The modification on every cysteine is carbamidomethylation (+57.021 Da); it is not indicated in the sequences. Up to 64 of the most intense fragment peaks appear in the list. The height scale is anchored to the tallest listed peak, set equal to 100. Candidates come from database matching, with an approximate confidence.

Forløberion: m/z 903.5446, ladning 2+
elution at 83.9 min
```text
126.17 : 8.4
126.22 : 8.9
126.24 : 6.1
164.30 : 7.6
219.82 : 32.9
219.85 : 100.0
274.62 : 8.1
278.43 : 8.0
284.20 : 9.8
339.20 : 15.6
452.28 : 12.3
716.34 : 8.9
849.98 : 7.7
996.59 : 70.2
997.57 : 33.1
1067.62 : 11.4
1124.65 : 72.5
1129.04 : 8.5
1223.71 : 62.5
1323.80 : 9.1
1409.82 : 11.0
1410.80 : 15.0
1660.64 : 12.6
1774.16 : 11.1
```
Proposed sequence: LGLLSVVGAPLVAAEGALR
Posterior probability: 90%
Monoisotopic mass: 1805.0775 Da
Mass error: -1.6 ppm
Share of listed intensity explained: 46%
Cleavages seen: 6 of 18
Organism: Drosophila melanogaster
Order not fixed by the main ion series: L1-L3, S5-V6, P10-R19
Annotated peaks: b3 = 284.20, int(GAPL) = 339.20, y10 = 996.59, y11 = 1067.62, y12 = 1124.65, y13 = 1223.71, y15 = 1409.82

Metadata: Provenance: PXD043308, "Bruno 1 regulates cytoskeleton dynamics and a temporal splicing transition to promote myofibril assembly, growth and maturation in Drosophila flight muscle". Organism of origin: Drosophila melanogaster. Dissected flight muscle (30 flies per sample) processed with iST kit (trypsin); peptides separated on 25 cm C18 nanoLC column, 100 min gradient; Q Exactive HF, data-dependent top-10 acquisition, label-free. Conditions of this sample: material: flight muscle. The peptides come from proteins digested with trypsin. Fragmentation: HCD; instrument: Q Exactive HF.